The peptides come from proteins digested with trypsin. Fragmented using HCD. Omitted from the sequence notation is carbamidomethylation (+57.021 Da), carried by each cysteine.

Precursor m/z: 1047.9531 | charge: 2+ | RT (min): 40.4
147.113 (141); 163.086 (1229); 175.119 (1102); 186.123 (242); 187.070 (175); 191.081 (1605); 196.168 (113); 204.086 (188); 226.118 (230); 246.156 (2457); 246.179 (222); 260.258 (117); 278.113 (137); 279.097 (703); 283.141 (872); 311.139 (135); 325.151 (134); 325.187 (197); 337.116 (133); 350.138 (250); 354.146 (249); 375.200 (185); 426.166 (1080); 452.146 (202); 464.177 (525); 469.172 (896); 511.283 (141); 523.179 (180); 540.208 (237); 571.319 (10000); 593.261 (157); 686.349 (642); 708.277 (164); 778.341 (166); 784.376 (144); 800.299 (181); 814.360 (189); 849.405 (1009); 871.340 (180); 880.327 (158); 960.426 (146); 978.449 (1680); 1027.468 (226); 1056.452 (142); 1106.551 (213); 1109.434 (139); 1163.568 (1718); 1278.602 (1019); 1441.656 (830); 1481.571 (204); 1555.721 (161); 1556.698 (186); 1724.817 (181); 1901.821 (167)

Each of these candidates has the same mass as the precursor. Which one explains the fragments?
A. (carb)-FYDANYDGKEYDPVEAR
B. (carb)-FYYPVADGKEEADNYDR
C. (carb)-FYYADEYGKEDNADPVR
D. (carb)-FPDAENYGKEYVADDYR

Answer: A

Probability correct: 0.99
Labelled peaks: 571.319 y5+, 246.156 y2+, 1163.568 y10+, 978.449 y8+, 191.081 b1+, 163.086 a1+, 175.119 y1+, 1278.602 y11+, 849.405 y7+, 469.172 b3+, 1441.656 y12+, 279.097 int. YD, 686.349 y6+, 464.177 int. YDAN, 350.138 int. YDA, 354.146 b2+, 186.123 int. GK, 540.208 b4+, 1106.551 y9+, 375.200 y3+, 800.299 b6-NH3+, 187.070 int. DA, 778.341 y13++, 1555.721 y13+, 960.426 y8-H2O+, 278.113 int. NY